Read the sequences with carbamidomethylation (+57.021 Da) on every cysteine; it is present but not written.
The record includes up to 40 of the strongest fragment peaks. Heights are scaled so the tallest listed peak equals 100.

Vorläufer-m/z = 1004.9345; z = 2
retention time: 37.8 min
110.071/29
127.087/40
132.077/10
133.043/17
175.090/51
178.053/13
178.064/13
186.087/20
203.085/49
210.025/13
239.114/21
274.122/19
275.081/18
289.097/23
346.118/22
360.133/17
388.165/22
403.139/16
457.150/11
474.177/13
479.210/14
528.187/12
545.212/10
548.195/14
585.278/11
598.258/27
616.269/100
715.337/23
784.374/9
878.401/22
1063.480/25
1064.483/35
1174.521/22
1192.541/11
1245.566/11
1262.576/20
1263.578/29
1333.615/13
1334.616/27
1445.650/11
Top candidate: AMANCQAAQGQYVHTGSSGA (very high, 99%)
Elemental formula: C80H125N27O30S2
Theoretical neutral mass: 2007.8527 Da
Precursor mass error: +0.9 ppm
Source protein: Fructose-bisphosphate aldolase B (Aldob, Q91Y97)
Measured neutral mass: 2007.854 Da
Specificity: one end was not made by the enzyme
Order not shown by the fragments: A1-M2, A8-Q9, G10-Q11, T15-A20
Annotation: 616.269 is y7 | 175.090 is a2 | 203.085 is b2 | 1263.578 is y13 iso1 | 110.071 is imm(H) | 598.258 is y7-H2O | 1063.480 is y11 | 715.337 is y8 | 289.097 is int. CQ | 878.401 is y9 | 1174.521 is y12-NH3 | 346.118 is int. ANC | 388.165 is b4 | 239.114 is int. HT | 1262.576 is y13 | 186.087 is int. AN | 274.122 is b3 | 275.081 is int. NC | 133.043 is imm(C(cam)) | 360.133 is int. CQA | 403.139 is int. NCQ | 479.210 is y6 | 548.195 is b5 | 1333.615 is y14 | 474.177 is int. ANCQ

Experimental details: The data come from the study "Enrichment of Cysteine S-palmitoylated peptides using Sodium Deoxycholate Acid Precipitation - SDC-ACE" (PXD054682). The study covers Acyrthosiphon pisum and Mus musculus. Sample details: material: tissue membrane protein fraction (pooled TMT mix of six tissues); tmt channels: kidney, heart, brain, liver, brown adipose tissue, white adipose tissue (2 replicates each), tissue mixture; extract: SDC-ACE enriched de-palmitoylated peptides; method: TMTpro labelling, high pH RP fractionation, Orbitrap Exploris 480, HCD; fraction: high pH fraction 03. Enzymatic digestion was performed using trypsin. Fragmentation: HCD.